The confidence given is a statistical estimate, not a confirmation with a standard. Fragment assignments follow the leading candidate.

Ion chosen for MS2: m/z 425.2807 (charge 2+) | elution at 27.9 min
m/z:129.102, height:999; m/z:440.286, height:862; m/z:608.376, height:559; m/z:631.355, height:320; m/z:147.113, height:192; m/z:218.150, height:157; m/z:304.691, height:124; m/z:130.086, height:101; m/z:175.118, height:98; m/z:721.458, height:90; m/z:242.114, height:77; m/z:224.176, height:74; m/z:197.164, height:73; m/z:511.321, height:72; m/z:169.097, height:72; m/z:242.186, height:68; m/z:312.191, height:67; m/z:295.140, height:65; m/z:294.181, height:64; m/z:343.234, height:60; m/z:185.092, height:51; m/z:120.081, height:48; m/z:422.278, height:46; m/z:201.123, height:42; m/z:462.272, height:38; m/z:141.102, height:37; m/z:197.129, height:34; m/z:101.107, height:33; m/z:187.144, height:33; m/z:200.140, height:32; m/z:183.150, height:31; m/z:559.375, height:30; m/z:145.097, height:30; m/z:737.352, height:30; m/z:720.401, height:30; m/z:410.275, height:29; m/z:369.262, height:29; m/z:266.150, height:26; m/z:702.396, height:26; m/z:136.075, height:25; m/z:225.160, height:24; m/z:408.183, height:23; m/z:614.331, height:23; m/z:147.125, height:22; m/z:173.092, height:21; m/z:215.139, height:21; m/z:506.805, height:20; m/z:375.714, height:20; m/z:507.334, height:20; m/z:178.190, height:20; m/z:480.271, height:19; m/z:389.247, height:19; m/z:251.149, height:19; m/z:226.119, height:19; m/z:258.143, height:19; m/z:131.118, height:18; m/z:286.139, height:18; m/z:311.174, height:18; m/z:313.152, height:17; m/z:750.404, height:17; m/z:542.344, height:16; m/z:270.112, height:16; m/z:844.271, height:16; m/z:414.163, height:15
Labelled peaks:
101.107 → a1
129.102 → y1-H2O
130.086 → y1-NH3
141.102 → internal PA-CO
147.113 → y1
169.097 → internal PA
197.129 → b4-NH3^2
224.176 → b2-H2O
225.160 → b2-NH3
242.186 → b2
266.150 → internal PAP
294.181 → b6-NH3^2
304.691 → y6^2
343.234 → y3
410.275 → b4
422.278 → y4-H2O
440.286 → y4
462.272 → internal PAPPV
511.321 → y5
608.376 → y6
721.458 → y7
Best match: KLPAPPVK - 99%
Elemental formula: C41H72N10O9
Monoisotopic mass: 848.5484 Da
Mass error: -1.8 ppm
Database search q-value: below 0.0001
Protein: Rab effector MyRIP (MYRIP, Q8NFW9)
Position in protein: 802-809
Precursor neutral mass: 848.547 Da
Residues the ladder does not order: P6-V7

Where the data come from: The biological material was derived from Homo sapiens. Sample details: material: retinal pigment epithelium, organelle-enriched fraction; clinical group: early AMD (Minnesota Grading System stage 2). The digest was prepared with trypsin. The spectra were recorded on Orbitrap Fusion Lumos.